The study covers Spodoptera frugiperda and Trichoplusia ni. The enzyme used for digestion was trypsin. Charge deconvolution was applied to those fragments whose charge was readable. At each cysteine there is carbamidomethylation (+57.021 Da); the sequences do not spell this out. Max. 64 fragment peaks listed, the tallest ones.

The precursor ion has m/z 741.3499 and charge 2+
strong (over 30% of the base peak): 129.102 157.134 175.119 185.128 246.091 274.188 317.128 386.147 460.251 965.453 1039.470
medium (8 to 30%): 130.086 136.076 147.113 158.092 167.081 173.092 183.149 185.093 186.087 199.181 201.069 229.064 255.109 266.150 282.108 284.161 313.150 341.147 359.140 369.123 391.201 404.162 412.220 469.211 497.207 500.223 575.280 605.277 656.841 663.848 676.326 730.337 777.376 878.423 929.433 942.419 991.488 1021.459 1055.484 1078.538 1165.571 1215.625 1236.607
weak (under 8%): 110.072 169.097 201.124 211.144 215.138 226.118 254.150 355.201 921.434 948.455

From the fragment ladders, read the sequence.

The 2+ precursor ion, m/z 741.3499, has neutral mass 1480.685 Da.

y ladder, read from the C-terminal end, beginning with water plus a proton (19.018):
y1 175.119: +156.101 = R
y2 274.188: +99.069 = V
y? 460.251: +186.063 = a gap that fits W, or A + D, or E + G (order open)
y? 575.280: +115.029 = perhaps D
y? 676.326: +101.046 = T
y? 777.376: +101.050 = T
y? 878.423: +101.047 = T
y? 965.453: +87.030 = S
y? 1078.538: +113.085 = L/I
y? 1165.571: +87.033 = S
y? 1236.607: +71.036 = A
Beyond the last y ion, up to the whole peptide (MH+): 245.09 = a gap that fits M + N (order open)

b series, reading in from the N-terminus, initial value a proton (1.007):
b2 246.091: +245.084 = a gap that fits M + N (order open)
b3 317.128: +71.037 = A
b4 404.162: +87.034 = S

Sequence with mass gaps: [245.084]ASLSTTT[115.029][186.063]VR. L is written for L/I.

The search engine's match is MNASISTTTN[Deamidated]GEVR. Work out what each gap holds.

Gap 245.084 -> MN (245.083)
Gap 115.029 -> N[Deamidated] (115.027)
Gap 186.063 -> GE (186.064)
Its calculated mass is 1480.683 Da, and the precursor gives 1480.685.

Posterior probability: 0.99
Peak labels: 158.092 is y_1-NH3, 175.119 is y_1, 186.087 is int(NA), 201.124 is int(SI), 229.064 is b_2-NH3, 246.091 is b_2, 274.188 is y_2, 317.128 is b_3, 386.147 is b_4-H2O, 404.162 is b_4, 460.251 is y_4, 575.280 is y_5, 676.326 is y_6, 777.376 is y_7, 878.423 is y_8, 965.453 is y_9, 1078.538 is y_10, 1165.571 is y_11, 1236.607 is y_12